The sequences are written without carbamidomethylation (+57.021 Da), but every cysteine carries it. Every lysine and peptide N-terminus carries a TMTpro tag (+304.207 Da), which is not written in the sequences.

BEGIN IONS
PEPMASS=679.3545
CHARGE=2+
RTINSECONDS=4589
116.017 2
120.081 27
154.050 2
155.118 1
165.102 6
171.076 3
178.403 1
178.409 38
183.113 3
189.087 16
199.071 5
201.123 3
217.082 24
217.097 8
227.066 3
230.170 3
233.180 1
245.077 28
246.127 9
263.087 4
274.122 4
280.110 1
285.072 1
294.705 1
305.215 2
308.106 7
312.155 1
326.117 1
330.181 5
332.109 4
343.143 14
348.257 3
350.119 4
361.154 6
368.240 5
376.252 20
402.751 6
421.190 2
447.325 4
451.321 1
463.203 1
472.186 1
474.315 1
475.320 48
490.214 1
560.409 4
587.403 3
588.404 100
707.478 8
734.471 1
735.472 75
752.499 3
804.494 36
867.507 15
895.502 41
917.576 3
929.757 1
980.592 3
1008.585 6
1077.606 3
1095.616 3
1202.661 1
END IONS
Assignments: y2 263.087 | y3 350.119 | y4 463.203 | b1 376.252 | b2 475.320 | b3 588.404 | b4 735.472 | b5 895.502 | b6 1008.585 | b7 1095.616 | y2-H2O 245.077 | y3-H2O 332.109 | b7-H2O 1077.606 | a1 348.257 | a2 447.325 | a3 560.409 | a4 707.478 | a5 867.507 | a6 980.592 | internal LS-H2O 183.113 | internal SE-CO 189.087 | internal SE-H2O 199.071 | internal LS 201.123 | internal SE 217.082 | internal CL-CO 246.127 | internal CL 274.122 | internal FC-CO 280.110 | internal FC 308.106 | internal CLS-H2O 343.143 | internal CLS 361.154 | internal LFC 421.190 | immonium F 120.081 | intact tag 305.215
Best candidate: AVLFCLSED
Confidence: 99%
Theoretical neutral mass: 1356.6920 Da; Bond coverage: 7 of 8; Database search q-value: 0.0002; From protein: Cofilin-1 (CFL1, P23528); Residues: 35-43; Measured neutral mass: 1356.694 Da; Specificity: one end was not made by the enzyme; Order taken from the database: E8-D9

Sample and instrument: The sample was taken from Homo sapiens. Sample conditions: strain: HCT116; material: cell lysate; extract: soluble fraction after 48-58 °C heat gradient; multiplexed treatments: water control, O-acetyl-ADP-ribose, ADP-ribose, nicotinamide, NAD, AMP (1 mM each). Digestion enzyme: trypsin. How were the spectra acquired? On Orbitrap Fusion Lumos, using HCD.